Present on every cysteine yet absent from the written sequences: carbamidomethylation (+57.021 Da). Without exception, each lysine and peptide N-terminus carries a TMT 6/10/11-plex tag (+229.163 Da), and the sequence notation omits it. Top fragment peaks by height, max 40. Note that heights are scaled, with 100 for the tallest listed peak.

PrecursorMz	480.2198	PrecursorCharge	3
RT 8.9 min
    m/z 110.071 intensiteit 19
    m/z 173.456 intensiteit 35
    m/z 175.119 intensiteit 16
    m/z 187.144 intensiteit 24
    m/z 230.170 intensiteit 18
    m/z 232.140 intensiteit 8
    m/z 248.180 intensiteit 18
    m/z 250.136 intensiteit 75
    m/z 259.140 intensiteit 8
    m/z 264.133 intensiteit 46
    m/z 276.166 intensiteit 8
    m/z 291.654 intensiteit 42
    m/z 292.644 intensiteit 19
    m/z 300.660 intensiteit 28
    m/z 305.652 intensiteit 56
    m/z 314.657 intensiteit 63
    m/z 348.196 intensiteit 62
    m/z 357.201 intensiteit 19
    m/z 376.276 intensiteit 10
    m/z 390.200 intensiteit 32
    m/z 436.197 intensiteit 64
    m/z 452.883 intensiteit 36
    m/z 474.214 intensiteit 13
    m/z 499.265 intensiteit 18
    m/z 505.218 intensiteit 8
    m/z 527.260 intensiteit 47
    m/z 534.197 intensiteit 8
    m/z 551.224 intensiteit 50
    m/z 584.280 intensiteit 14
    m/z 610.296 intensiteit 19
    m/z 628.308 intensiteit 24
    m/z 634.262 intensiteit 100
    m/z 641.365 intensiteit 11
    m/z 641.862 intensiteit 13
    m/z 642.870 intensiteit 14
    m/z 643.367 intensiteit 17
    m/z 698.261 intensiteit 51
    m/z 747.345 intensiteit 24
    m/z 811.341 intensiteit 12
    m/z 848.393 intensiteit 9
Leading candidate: CHTIM[+15.9949]N[+0.9840]CTR
Probability: 99%
Modified residues: oxidation on M5 and deamidation on N6 | Formula: C53[13C]4H96N17[15N]O19S3 | Precursor mass error: +0.7 ppm | Intensity explained: 61% | Cleavages seen: 8 of 8 | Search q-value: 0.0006 | Taxon: Homo sapiens | Residues whose order the peaks leave open: none
Interpreted peaks:
immonium H 110.071
y1 175.119
cleaved tag 230.170
y2-NH3 259.140
b2^2 264.133
y2 276.166
b3-H2O^2 305.652
b3^2 314.657
b1 390.200
y3 436.197
parent-H2O^3 474.214
a2 499.265
b2 527.260
y4-NH3 534.197
y4 551.224
b3-H2O 610.296
b3 628.308
y5-CH4SO 634.262
y5 698.261
y6-CH4SO 747.345
y6 811.341
y7-CH4SO 848.393

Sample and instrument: The material is from Homo sapiens. Conditions of this sample: material: sperm from semen; clinical group: normal. The protein sample was treated with trypsin for digestion. The mass spectrometer used was Orbitrap Fusion, with HCD as the fragmentation method.